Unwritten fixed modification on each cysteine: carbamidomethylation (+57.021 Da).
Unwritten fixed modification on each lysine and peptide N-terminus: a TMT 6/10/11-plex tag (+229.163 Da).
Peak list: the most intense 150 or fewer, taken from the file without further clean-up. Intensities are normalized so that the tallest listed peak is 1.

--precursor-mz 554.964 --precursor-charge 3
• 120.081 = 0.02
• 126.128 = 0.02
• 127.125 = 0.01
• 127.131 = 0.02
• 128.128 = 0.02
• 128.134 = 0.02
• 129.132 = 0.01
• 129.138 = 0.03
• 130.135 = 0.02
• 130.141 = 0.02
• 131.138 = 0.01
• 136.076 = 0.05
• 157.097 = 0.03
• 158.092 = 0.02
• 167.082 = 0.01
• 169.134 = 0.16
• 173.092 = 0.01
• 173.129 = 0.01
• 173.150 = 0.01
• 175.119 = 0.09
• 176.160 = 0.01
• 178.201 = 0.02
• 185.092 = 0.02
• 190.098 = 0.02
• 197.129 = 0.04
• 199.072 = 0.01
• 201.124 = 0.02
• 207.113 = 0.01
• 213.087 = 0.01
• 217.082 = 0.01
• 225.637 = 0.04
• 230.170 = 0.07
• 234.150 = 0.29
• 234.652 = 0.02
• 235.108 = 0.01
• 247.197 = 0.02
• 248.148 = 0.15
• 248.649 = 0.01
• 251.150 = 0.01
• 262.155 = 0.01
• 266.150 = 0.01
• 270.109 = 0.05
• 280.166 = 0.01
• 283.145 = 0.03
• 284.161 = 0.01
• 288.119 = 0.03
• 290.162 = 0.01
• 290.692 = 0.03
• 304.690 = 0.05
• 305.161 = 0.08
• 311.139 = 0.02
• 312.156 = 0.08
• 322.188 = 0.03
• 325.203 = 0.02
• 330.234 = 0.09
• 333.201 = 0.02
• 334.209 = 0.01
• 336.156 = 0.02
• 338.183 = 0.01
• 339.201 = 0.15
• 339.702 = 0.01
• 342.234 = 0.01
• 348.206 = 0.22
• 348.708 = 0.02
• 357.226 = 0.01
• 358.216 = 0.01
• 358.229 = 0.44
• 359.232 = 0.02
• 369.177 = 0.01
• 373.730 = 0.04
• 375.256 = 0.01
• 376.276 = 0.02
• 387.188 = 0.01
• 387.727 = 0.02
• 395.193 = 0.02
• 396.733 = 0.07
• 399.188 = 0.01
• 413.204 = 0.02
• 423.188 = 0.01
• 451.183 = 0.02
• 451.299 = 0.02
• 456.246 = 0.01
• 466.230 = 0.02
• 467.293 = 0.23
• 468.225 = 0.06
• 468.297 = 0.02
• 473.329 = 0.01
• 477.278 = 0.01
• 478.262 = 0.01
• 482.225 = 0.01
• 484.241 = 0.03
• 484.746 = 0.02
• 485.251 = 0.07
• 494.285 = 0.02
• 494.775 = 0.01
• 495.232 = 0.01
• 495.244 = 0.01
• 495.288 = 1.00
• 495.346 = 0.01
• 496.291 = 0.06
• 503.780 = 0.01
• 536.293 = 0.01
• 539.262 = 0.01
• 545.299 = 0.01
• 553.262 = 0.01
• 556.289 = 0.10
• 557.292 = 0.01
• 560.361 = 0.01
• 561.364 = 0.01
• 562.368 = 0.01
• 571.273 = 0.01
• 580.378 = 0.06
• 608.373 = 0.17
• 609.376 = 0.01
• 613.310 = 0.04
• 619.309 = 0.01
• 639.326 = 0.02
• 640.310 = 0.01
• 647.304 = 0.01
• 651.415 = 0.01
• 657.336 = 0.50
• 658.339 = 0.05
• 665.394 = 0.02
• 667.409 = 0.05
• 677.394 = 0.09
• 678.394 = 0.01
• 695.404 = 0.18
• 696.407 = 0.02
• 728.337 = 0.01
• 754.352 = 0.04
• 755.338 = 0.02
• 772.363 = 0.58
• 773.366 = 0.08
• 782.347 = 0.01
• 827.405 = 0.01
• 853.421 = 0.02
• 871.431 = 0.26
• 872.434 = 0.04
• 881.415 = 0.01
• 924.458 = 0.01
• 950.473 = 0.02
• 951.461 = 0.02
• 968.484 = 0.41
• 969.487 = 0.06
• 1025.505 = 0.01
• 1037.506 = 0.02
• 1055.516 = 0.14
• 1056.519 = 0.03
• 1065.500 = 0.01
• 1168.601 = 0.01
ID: QHLSPVDTAYFR
Match probability: 99%
Mods: only the fixed ones
Calculated monoisotopic mass: 1661.8728 Da
Source protein: Alanine--glyoxylate aminotransferase 2, mitochondrial (Agxt2, Q3UEG6)
Residues: 71-82
Order taken from the database: T8-A9
Fragment matches: 495.288 -> b2; 772.363 -> y6; 657.336 -> y5; 358.229 -> b1; 968.484 -> y8; 871.431 -> y7; 467.293 -> a2; 348.206 -> b4²⁺; 695.404 -> b4; 608.373 -> b3; 169.134 -> internal PV-CO; 248.148 -> b2²⁺; 339.201 -> b4-H2O²⁺; 1055.516 -> y9; 677.394 -> b4-H2O; 175.119 -> y1; 330.234 -> a1; 312.156 -> internal PVD; 305.161 -> y2-NH3; 773.366 -> y6 iso1; 230.170 -> intact tag; 485.251 -> y3; 396.733 -> b5²⁺; 969.487 -> y8 iso1; 468.225 -> y3-NH3; 496.291 -> b2 iso1; 580.378 -> a3; 270.109 -> internal DTA-H2O; 658.339 -> y5 iso1; 136.076 -> imm Y; 304.690 -> b3²⁺; 667.409 -> a4; 754.352 -> y6-H2O; 872.434 -> y7 iso1; 197.129 -> internal PV; 322.188 -> y2; 283.145 -> internal YF-CO; 288.119 -> internal DTA; 157.097 -> internal SP-CO; 484.241 -> internal PVDTA; 1056.519 -> y9 iso1; 129.138 -> tag reporter; 120.081 -> imm F; 126.128 -> tag reporter; 950.473 -> y8-H2O; 158.092 -> y1-NH3; 130.135 -> tag reporter; 201.124 -> internal LS; 185.092 -> internal SP; 755.338 -> y6-NH3; 413.204 -> internal PVDT; 128.128 -> tag reporter; 451.183 -> internal DTAY; 127.131 -> tag reporter; 311.139 -> internal YF; 639.326 -> y5-H2O; 128.134 -> tag reporter; 853.421 -> y7-H2O; 130.141 -> tag reporter; 951.461 -> y8-NH3; 348.708 -> b4²⁺ iso1; 1037.506 -> y9-H2O; 336.156 -> internal TAY; 387.727 -> b5-H2O²⁺; 359.232 -> b1 iso1; 696.407 -> b4 iso1; 468.297 -> a2 iso1; 647.304 -> internal PVDTAY; 251.150 -> internal HL; 399.188 -> internal SPVD; 494.775 -> b7-H2O²⁺; 199.072 -> internal DT-H2O; 640.310 -> y5-NH3; 539.262 -> y4-NH3; 609.376 -> b3 iso1; 127.125 -> tag reporter; 1168.601 -> y10; 131.138 -> tag reporter; 545.299 -> b8-H2O²⁺; 503.780 -> b7²⁺; 284.161 -> internal SPV; 339.702 -> b4-H2O²⁺ iso1; 167.082 -> internal SP-H2O; 478.262 -> b2-NH3; 338.183 -> internal HLS; 235.108 -> internal AY; 217.082 -> internal DT; 173.092 -> internal TA; 477.278 -> b2-H2O; 129.132 -> tag reporter; 678.394 -> b4-H2O iso1; 248.649 -> b2²⁺ iso1; 266.150 -> internal SPV-H2O; 387.188 -> internal VDTA; 173.129 -> internal LS-CO; 207.113 -> internal AY-CO

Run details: The sample under study is from Mus musculus. Recorded for this sample: run type: fraction series; material: liver; genotype: Hlcs floxed; time: 24 h fasted; tmt mix: eGFP-injected control and iCre-injected Hlcs liver knockout; fraction: 2. The peptides result from digestion with trypsin. The fragmentation method was HCD, and the measurements were made on Orbitrap Fusion Lumos.